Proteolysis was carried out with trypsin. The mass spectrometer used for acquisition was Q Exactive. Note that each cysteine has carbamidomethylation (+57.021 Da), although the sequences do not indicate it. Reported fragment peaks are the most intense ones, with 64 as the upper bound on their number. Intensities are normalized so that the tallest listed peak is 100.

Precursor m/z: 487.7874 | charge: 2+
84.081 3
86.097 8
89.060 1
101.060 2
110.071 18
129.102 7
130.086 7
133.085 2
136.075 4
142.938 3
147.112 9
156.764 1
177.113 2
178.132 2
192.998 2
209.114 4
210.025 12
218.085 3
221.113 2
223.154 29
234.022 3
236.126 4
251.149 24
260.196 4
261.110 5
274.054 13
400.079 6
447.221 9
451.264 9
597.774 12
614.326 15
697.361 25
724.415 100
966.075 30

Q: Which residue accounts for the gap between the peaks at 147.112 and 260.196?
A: Between the peaks lies a gap of 113.084, matching leucine or isoleucine (L/I), for which the residue mass is 113.084.

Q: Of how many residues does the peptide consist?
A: The peptide has 8 residues.

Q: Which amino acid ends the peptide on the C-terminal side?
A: Lysine [K].

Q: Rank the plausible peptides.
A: HLSIYTIK
Confidence: fairly confident, 95%

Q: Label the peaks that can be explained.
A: 147.112: y1; 260.196: y2; 724.415: y6; 251.149: b2; 451.264: b4; 614.326: b5; 129.102: y1-H2O; 130.086: y1-NH3; 697.361: b6-H2O; 223.154: a2; 84.081: Imm-K-NH3; 86.097: Imm-L/I; 110.071: Imm-H; 136.075: Imm-Y

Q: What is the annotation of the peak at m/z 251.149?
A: mz=251.149; ion=b2; description=the first 2 residues (HL), charge 1+